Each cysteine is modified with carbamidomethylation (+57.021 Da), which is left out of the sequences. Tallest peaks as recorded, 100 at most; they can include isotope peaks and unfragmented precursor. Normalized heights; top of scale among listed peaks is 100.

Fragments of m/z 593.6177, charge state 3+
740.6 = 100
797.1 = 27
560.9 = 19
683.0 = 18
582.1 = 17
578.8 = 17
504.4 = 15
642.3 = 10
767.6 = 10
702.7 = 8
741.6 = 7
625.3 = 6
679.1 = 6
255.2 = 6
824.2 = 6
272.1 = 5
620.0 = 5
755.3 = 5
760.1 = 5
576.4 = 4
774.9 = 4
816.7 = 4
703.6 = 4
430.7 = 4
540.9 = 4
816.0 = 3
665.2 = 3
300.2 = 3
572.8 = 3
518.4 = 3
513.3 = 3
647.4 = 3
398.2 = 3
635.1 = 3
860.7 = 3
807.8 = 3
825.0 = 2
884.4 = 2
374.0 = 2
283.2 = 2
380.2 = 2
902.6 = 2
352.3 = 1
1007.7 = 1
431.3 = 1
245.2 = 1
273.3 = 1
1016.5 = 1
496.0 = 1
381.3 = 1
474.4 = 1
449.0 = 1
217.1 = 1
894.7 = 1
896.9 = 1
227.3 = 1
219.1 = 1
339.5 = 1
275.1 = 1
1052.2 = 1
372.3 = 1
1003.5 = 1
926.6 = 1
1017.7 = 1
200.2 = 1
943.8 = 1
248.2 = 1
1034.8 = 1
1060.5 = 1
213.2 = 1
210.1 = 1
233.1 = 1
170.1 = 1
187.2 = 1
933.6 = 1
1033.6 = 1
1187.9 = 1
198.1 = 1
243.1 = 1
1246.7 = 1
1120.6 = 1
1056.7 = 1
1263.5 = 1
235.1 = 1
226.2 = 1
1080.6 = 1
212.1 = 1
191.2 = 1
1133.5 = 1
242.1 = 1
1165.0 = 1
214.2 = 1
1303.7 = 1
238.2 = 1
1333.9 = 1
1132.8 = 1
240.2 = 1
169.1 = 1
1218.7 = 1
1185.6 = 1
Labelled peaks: 518.4 y(4); 647.4 y(5); 430.7 y(7)(2+); 504.4 y(8)(2+); 560.9 y(9)(2+); 625.3 y(10)(2+); 683.0 y(11)(2+); 740.6 y(12)(2+); 797.1 y(13)(2+); 300.2 b(2); 807.8 b(13)-H2O(2+); 272.1 a(2)
Best match: WLDDELFNVEHFSK
Assignment confidence: secure, 99%
Modifications: none | Monoisotopic mass: 1777.8312 Da | Precursor mass error: +0.1 ppm | Intensity explained: 53% | Bonds covered: 9 of 13 | Taxon: Staphylococcus aureus | Stretches of unproven order: N8-V9, H11-K14

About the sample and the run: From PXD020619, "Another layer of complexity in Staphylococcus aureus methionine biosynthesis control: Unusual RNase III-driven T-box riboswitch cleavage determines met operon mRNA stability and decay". The sample comes from Staphylococcus aureus subsp. aureus str. Newman. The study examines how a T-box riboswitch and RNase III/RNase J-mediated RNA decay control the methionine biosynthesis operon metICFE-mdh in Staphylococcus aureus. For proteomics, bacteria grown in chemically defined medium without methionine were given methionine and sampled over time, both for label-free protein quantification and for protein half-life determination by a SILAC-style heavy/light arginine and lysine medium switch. Conditions of this sample: strain: Newman; material: cells; medium: chemically defined medium without methionine; treatment: methionine addition after methionine deprivation; dose: 10 mM methionine. Protease for the digest: trypsin. Expect fragment mass errors of up to 0.5 m/z.